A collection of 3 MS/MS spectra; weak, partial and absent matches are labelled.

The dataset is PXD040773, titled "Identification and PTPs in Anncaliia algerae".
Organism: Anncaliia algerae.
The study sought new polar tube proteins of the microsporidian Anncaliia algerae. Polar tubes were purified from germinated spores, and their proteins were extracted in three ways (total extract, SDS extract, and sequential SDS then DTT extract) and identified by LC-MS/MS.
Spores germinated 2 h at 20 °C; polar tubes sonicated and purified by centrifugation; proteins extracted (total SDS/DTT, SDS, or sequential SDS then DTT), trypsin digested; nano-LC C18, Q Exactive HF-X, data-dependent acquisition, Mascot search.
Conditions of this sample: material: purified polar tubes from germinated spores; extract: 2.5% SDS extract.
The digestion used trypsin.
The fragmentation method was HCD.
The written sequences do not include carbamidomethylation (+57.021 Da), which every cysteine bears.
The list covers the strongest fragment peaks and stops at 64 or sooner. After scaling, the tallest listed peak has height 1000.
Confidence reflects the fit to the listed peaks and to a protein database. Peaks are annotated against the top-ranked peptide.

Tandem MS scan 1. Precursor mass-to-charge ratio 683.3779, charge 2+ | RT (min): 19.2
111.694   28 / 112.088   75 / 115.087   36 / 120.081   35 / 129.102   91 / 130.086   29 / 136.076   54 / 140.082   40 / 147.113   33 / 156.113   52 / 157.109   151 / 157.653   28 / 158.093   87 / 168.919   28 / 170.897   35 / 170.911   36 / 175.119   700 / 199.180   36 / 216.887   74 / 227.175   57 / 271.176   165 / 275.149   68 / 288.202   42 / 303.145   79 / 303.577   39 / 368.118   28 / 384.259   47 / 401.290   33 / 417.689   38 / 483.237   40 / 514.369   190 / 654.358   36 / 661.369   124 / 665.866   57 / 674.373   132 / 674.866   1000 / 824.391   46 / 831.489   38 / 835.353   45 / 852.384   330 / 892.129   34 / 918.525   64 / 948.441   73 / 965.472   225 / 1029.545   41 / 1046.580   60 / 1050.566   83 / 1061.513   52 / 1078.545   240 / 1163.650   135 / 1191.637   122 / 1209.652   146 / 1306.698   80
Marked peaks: 674.866 -> prec-NH3++ | 175.119 -> y1 | 852.384 -> b7 | 1078.545 -> b9 | 965.472 -> b8 | 514.369 -> y4 | 271.176 -> y2-NH3 | 157.109 -> y1-H2O | 1209.652 -> y10 | 674.373 -> prec-H2O++ | 1191.637 -> b10 | 158.093 -> y1-NH3 | 303.145 -> b2-NH3 | 112.088 -> immonium R-NH3 | 948.441 -> b8-NH3 | 918.525 -> y8 | 1046.580 -> y9 | 227.175 -> int LL | 136.076 -> immonium Y | 1061.513 -> b9-NH3 | 384.259 -> y3-NH3 | 824.391 -> a7 | 835.353 -> b7-NH3 | 288.202 -> y2 | 1029.545 -> y9-NH3 | 483.237 -> b8++ | 417.689 -> b7-H2O++ | 831.489 -> y7 | 199.180 -> int LL-CO | 401.290 -> y3
Candidate peptides: {"RYQSSTELLIR": "high"}
Mods: none
Monoisotopic mass: 1364.7412 Da
Precursor error: +0.0 ppm
Matched intensity: 78%
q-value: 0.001
Taxon: Anncaliia algerae
Residues whose order the peaks leave open: S5-E7

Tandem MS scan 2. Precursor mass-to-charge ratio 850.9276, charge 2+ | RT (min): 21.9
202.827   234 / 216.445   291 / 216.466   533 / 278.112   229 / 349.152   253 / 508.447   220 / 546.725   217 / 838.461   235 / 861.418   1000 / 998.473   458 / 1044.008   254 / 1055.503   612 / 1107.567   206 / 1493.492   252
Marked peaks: 861.418 -> y8 | 1055.503 -> y10 | 998.473 -> y9 | 349.152 -> b4 | 278.112 -> b3
Candidate peptides: {"YGGAIALGHPLGCTGTR": "fairly high"}
Mods: only the fixed ones
Monoisotopic mass: 1699.8464 Da
Precursor error: -3.4 ppm
Matched intensity: 51%
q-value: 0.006
Taxon: Anncaliia algerae
Residues whose order the peaks leave open: Y1-G3, I5-L7, P10-R17

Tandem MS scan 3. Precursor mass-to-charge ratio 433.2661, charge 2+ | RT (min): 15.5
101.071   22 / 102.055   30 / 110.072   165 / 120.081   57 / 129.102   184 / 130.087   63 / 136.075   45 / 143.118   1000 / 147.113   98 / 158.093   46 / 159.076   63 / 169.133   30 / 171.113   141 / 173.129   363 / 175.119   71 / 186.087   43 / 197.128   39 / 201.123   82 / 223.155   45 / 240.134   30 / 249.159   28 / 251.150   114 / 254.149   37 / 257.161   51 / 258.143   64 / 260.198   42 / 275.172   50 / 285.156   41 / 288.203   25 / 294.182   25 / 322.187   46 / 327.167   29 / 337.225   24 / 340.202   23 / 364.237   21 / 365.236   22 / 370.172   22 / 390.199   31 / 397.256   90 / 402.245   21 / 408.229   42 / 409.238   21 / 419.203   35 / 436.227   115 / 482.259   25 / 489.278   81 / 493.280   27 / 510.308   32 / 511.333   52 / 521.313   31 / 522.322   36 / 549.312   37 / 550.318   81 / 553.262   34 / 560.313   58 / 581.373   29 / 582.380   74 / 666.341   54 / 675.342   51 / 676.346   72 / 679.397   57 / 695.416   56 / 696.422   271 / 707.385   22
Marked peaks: 143.118 -> a2 | 129.102 -> y1-H2O | 110.072 -> immonium H | 171.113 -> b2 | 436.227 -> int NALH | 147.113 -> y1 | 397.256 -> y3 | 130.087 -> y1-NH3 | 695.416 -> y6 | 257.161 -> a3 | 322.187 -> int ALH | 260.198 -> y2 | 285.156 -> b3 | 581.373 -> y5
Candidate peptides: {"GINALHIK": "low"}